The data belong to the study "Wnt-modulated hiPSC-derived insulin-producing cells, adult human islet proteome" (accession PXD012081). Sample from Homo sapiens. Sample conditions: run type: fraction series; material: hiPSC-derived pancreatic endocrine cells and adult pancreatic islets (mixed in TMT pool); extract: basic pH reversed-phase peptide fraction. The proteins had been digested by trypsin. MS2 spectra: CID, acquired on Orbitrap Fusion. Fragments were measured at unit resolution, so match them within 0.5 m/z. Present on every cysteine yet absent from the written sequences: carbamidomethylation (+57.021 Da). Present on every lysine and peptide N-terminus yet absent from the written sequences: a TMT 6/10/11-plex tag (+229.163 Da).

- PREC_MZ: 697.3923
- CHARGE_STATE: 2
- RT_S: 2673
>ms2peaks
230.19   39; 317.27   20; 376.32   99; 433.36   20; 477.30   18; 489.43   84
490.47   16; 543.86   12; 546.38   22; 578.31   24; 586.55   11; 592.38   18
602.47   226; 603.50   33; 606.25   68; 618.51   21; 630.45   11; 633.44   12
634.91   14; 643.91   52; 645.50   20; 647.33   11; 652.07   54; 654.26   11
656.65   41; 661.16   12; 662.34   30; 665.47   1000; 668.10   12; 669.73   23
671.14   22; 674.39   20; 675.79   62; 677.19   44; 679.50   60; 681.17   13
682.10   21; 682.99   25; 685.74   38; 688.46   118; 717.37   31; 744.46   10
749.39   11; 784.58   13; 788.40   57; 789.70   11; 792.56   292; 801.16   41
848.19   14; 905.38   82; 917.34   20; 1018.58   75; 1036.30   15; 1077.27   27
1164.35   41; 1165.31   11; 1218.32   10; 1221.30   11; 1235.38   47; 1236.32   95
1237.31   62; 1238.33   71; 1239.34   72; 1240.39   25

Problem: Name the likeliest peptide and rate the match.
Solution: SCEADILK, very high, 99%

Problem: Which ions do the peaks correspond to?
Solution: 376.32 = y1+ +K | 489.43 = y2+ +L | 602.47 = y3+ +I | 717.37 = y4+ +D | 788.40 = y5+ +A | 317.27 = b1+ +S | 606.25 = b3+ +CE | 677.19 = b4+ +A | 792.56 = b5+ +D | 905.38 = b6+ +I | 1018.58 = b7+ +L | 578.31 = a3+ | 688.46 = p-H2O++ | 490.47 = y2+ 13C | 603.50 = y3+ 13C

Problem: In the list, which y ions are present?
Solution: y1, y2, y3, y4 and y5.